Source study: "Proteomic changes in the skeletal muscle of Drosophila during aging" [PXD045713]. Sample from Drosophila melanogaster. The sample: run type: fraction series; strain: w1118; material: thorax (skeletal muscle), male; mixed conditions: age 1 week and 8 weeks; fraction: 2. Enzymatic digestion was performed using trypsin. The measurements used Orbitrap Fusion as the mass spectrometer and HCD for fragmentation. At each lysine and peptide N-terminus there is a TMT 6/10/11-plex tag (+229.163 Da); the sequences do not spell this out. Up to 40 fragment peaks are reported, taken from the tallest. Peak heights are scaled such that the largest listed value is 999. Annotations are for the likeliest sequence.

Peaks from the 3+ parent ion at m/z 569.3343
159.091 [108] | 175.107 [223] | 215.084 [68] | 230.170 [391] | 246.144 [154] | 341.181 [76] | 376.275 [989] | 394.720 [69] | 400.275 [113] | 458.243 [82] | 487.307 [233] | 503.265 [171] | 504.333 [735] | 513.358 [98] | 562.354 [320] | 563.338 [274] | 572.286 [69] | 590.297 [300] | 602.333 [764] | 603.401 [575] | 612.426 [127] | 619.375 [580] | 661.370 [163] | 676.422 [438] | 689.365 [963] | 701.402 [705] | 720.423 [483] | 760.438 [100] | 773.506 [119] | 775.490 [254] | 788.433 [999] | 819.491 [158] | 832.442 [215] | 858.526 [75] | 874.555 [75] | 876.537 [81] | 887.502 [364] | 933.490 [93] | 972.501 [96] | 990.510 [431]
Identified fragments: y1+ +K at 376.28; y2+ +Q at 504.33; y3+ +V at 603.40; y5+ +GI at 773.51; y6+ +T at 874.56; b3+ +TVG at 487.31; b4+ +D at 602.33; b5+ +V at 701.40; b6+ +M at 832.44; b7+ +T at 933.49; b8+ +G at 990.51; b8-H2O+ at 972.50; intact tag at 230.17
Potential peptides:
1. TVGDVMTGIVQK 99%
Modifications: only the fixed ones
Precursor error: -2.3 ppm
Explained intensity: 44%
Bond coverage: 9 of 11
Observed mass: 1704.981 Da
Probably mixed in: TGDSVVVVTGWK (3+, m/z 569.33): b3+ at 503.27; y2+ at 562.35; b4+ at 590.30; y3+ at 619.38; b5+ at 689.37; y4+ at 720.42; b6+ at 788.43; y5+ at 819.49; b7+ at 887.50